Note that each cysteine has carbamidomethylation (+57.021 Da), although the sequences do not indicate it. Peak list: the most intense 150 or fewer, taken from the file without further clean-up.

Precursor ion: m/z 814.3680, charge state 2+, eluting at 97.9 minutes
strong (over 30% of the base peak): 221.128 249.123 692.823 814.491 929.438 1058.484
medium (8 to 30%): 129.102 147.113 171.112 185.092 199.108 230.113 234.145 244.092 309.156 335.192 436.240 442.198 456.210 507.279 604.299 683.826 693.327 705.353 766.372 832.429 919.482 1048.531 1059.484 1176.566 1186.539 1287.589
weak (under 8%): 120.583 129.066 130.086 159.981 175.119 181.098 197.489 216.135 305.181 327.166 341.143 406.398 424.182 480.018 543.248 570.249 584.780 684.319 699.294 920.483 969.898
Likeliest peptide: AGDPTQEYCVATTSK
Conf.: 0.99
Mods: only the fixed ones
Molecular formula: C67H106N18O27S
Mass error: +1.2 ppm
Share of listed intensity explained: 60%
Order taken from the database: A1-G2, C9-V10
Interpreted peaks:
692.823 y12^2+
929.438 y8
1058.484 y9
199.108 int PT
766.372 y7
1287.589 y11
234.145 y2
693.327 y12^2+ isotope
507.279 y5
335.192 y3
1186.539 y10
683.826 y12-H2O^2+
171.112 int VA
147.113 y1
244.092 b3
1059.484 y9 isotope
436.240 y4
309.156 int PTQ-H2O
129.102 y1-H2O
456.210 int PTQE
230.113 int TQ
442.198 b5
424.182 b5-H2O
130.086 y1-NH3
699.294 b7
327.166 int PTQ
216.135 y2-H2O
684.319 y12-NH3^2+
129.066 b2
341.143 b4
181.098 int PT-H2O
570.249 b6

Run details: Taxonomy: Trichoplax sp. H2. Digestion was done with trypsin. The fragmentation method was HCD, and the measurements were made on Q Exactive.